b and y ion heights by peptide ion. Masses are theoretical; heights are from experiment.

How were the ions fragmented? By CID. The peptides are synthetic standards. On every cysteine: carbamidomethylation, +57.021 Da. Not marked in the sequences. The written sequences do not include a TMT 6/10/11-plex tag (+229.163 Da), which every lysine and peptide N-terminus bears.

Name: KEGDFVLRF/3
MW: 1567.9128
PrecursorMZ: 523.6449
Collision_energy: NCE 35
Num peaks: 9
294.2177 26 b1++
358.7390 184 b2++
444.7632 999 b4++
491.7533 26 y8++
534.3398 53 y4
567.8316 237 b6++
624.3737 184 b7++
681.4083 315 y5
853.4567 53 y7

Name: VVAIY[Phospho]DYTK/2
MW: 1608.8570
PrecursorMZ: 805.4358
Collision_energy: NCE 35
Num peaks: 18
329.2386 500 b1
376.2757 240 y1
428.3070 699 b2
477.3234 130 y2
499.3441 549 b3
556.2673 20 y6++
612.4282 280 b4
640.3867 999 y3
641.3201 260 y8++
755.4137 200 y4
855.4579 70 b5
970.4848 889 b6
998.4434 290 y5
1111.5275 400 y6
1133.5481 90 b7
1182.5646 879 y7
1234.5958 40 b8
1281.6329 500 y8

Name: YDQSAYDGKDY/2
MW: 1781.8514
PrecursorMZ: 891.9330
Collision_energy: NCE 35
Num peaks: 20
393.2336 40 b1
508.2605 360 b2
530.7610 80 y7++
636.3190 70 b3
654.3660 20 y3
695.8198 20 y10++
711.3875 709 y4
723.3511 60 b4
743.8826 120 b9++
794.3882 80 b5
801.3960 999 b10++
826.4144 70 y5
957.4515 70 b6
989.4777 80 y6
1060.5149 70 y7
1072.4785 779 b7
1129.4999 20 b8
1147.5469 90 y8
1275.6055 120 y9
1390.6324 70 y10

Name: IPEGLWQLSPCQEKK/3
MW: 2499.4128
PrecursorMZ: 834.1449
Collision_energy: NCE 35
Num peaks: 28
343.2543 150 b1
367.2704 30 y2++
376.2757 30 y1
495.8210 10 y4++
569.3496 40 b3
575.8364 10 y5++
624.3627 270 y6++
626.3711 30 b4
667.8788 160 y7++
724.4208 80 y8++
733.5336 40 y2
739.4551 140 b5
788.4501 60 y9++
862.5762 20 y3
881.4897 100 y10++
925.5345 50 b6
938.0318 20 y11++
966.5425 130 y12++
990.6348 10 y4
1053.5930 60 b7
1063.0795 20 b14++
1079.5902 999 y14++
1150.6654 20 y5
1166.6771 40 b8
1247.7183 190 y6
1253.7091 50 b9
1334.7502 90 y7
1447.8344 30 y8

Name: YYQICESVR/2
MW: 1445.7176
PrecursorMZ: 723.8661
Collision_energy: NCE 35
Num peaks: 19
274.1874 80 y2
325.6500 40 y5++
361.2194 500 y3
382.1920 30 y6++
393.2336 470 b1
446.2213 350 y7++
490.2620 170 y4
527.7529 150 y8++
556.2969 460 b2
650.2927 270 y5
684.3555 949 b3
763.3767 310 y6
797.4395 999 b4
891.4353 400 y7
957.4702 599 b5
1054.4987 849 y8
1086.5127 769 b6
1173.5448 340 b7
1272.6132 210 b8